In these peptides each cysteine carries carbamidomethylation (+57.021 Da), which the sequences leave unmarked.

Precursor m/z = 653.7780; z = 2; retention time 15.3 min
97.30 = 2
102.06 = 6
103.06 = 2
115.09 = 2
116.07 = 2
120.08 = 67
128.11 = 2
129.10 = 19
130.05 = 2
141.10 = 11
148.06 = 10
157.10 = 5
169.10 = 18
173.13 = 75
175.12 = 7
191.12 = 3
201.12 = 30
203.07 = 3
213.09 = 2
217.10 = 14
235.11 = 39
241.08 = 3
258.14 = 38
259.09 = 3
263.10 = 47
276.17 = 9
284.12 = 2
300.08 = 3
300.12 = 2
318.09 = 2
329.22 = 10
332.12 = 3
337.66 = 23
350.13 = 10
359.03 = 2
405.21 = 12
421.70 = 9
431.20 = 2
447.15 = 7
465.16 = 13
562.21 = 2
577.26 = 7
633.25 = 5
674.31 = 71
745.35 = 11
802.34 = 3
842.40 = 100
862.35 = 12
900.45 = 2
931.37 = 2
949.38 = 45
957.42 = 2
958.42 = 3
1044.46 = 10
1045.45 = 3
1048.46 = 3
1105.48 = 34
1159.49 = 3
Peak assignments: y1 +R = 175.12, y2 +T = 276.17, y3 +E = 405.21, y5 +GD = 577.26, y6 +P = 674.31, y6^2+ = 337.66, y7 +A = 745.35, y8 +P = 842.40, y8^2+ = 421.70, y9 +D = 957.42, y10 +S = 1044.46, y11 +D = 1159.49, b2 +FD = 263.10, b3 +S = 350.13, b4 +D = 465.16, b5 +P = 562.21, b6 +A = 633.25, b3-H2O = 332.12, b4-H2O = 447.15, a2 = 235.11, int. PA-CO = 141.10, int. PA = 169.10, int. DS = 203.07, int. DP = 213.09, int. DPA = 284.12, int. DSD-H2O = 300.08, int. SDP = 300.12, int. DSD = 318.09, imm. E = 102.06, imm. F = 120.08
Best candidate: FDSDPAPGDETR
Posterior probability: 0.90
Runners-up: n/a
Mods: none; Monoisotopic mass: 1305.5473 Da; Matched intensity: 60%; Protein: Pyruvate kinase (CCNA_02130, A0A0H3C915); Taxon: Caulobacter vibrioides; Residues the ladder does not order: G8-D9

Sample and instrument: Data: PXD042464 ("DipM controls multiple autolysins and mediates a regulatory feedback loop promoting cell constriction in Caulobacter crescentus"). The sample was obtained from Caulobacter vibrioides. Recorded for this sample: strain: NA1000 derivative; material: cells; extract: anti-FLAG co-immunoprecipitation after formaldehyde crosslinking. The sample was digested using trypsin. Mass spectrometer Q Exactive Plus, fragmentation HCD.